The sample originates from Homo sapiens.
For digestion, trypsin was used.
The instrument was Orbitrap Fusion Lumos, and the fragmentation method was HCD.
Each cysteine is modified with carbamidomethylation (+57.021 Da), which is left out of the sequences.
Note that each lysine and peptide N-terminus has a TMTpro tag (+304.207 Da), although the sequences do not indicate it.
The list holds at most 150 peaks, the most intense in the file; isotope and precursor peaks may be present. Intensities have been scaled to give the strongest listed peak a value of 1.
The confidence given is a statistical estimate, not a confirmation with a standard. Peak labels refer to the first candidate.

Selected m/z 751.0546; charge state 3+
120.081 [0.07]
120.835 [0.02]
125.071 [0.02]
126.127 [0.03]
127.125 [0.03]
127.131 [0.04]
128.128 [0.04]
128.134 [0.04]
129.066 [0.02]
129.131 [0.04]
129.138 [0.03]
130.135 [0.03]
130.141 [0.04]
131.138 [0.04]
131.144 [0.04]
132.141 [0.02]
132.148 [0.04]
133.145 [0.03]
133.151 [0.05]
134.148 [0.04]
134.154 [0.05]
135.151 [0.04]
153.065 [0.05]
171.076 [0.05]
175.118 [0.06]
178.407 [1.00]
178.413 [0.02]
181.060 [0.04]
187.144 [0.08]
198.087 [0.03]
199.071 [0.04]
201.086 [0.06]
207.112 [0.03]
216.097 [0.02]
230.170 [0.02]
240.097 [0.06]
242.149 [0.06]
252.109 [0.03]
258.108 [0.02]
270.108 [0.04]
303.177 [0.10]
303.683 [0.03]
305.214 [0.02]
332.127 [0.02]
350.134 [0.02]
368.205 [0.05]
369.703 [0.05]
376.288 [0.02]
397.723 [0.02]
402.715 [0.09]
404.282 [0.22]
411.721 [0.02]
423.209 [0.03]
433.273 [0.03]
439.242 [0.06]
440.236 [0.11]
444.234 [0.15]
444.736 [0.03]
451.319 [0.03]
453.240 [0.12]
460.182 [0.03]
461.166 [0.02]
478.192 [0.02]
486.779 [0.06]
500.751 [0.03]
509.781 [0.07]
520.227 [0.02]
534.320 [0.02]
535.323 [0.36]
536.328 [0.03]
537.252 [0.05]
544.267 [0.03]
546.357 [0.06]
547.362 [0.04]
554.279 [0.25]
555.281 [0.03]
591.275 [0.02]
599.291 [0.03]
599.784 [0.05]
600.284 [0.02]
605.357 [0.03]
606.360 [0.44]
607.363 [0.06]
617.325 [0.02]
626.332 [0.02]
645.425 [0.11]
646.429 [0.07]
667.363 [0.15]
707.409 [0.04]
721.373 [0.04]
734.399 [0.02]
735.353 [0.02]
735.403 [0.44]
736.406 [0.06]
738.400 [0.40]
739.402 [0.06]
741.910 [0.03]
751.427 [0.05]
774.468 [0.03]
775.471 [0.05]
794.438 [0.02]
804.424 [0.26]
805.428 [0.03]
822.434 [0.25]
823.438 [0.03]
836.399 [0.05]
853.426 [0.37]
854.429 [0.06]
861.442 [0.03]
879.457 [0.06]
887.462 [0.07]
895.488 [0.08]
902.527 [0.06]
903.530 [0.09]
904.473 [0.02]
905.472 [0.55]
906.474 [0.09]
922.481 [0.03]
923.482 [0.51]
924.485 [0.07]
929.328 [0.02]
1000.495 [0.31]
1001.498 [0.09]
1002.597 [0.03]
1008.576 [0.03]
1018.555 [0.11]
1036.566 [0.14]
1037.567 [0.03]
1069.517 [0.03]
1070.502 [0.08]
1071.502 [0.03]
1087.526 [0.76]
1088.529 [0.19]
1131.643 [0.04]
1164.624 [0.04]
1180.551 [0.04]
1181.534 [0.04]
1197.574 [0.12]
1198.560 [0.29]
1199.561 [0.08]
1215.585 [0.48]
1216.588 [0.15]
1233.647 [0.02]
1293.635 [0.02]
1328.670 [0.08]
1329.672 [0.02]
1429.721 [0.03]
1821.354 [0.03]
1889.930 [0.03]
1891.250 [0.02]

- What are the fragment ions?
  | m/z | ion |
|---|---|
| 120.081 | Imm-F |
| 126.127 | reporter ion |
| 127.125 | reporter ion |
| 127.131 | reporter ion |
| 128.128 | reporter ion |
| 128.134 | reporter ion |
| 129.131 | reporter ion |
| 129.138 | reporter ion |
| 130.135 | reporter ion |
| 130.141 | reporter ion |
| 131.138 | reporter ion |
| 131.144 | reporter ion |
| 132.141 | reporter ion |
| 132.148 | reporter ion |
| 133.145 | reporter ion |
| 133.151 | reporter ion |
| 134.148 | reporter ion |
| 134.154 | reporter ion |
| 135.151 | reporter ion |
| 175.118 | y1 |
| 198.087 | int(QS-H2O) |
| 201.086 | int(AE) |
| 216.097 | int(QS) |
| 242.149 | int(IQ) |
| 252.109 | int(NH) |
| 303.177 | y2 |
| 305.214 | tag ion |
| 332.127 | int(MAE) |
| 350.134 | int(SFD) |
| 369.703 | y6++ |
| 376.288 | a1 |
| 404.282 | b1 |
| 423.209 | y3-NH3 |
| 440.236 | y3 |
| 478.192 | int(QSFD) |
| 500.751 | y8++ |
| 535.323 | b2 |
| 536.328 | b2 13C |
| 537.252 | y4-NH3 |
| 544.267 | y9++ |
| 554.279 | y4 |
| 555.281 | y4 13C |
| 599.291 | y10-H2O++ |
| 599.784 | y10-NH3++ |
| 600.284 | y10-NH3++ 13C |
| 606.360 | b3 |
| 607.363 | b3 13C |
| 667.363 | y5 |
| 707.409 | a4 |
| 721.373 | y6-NH3 |
| 735.403 | b4 |
| 736.406 | b4 13C |
| 738.400 | y6 |
| 739.402 | y6 13C |
| 794.438 | a5 |
| 804.424 | b5-H2O |
| 805.428 | b5-H2O 13C |
| 822.434 | b5 |
| 823.438 | b5 13C |
| 836.399 | y7-NH3 |
| 853.426 | y7 |
| 854.429 | y7 13C |
| 895.488 | a6 |
| 905.472 | b6-H2O |
| 906.474 | b6-H2O 13C |
| 923.482 | b6 |
| 924.485 | b6 13C |
| 1000.495 | y8 |
| 1001.498 | y8 13C |
| 1008.576 | a7 |
| 1018.555 | b7-H2O |
| 1036.566 | b7 |
| 1037.567 | b7 13C |
| 1069.517 | y9-H2O |
| 1070.502 | y9-NH3 |
| 1071.502 | y9-NH3 13C |
| 1087.526 | y9 |
| 1088.529 | y9 13C |
| 1164.624 | b8 |
| 1197.574 | y10-H2O |
| 1198.560 | y10-NH3 |
| 1199.561 | y10-NH3 13C |
| 1215.585 | y10 |
| 1216.588 | y10 13C |
| 1233.647 | b9-H2O |
| 1328.670 | y11 |
| 1329.672 | y11 13C |
| 1429.721 | y12 |

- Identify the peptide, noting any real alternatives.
  VMAESTIQSFDAINHQR
ID confidence: 99%

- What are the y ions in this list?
  y1, y2, y3, y4, y5, y6, y7, y8, y9, y10, y11 and y12.

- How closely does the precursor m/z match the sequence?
  Compared with the calculated m/z (751.0535), the error amounts to +1.4 ppm.

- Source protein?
  Paternally-expressed gene 3 protein (PEG3, Q9GZU2), residues 801 to 817.

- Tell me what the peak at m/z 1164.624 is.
  Assignment for m/z 1164.624: b8, i.e. the first 8 residues (VMAESTIQ), charge 1+.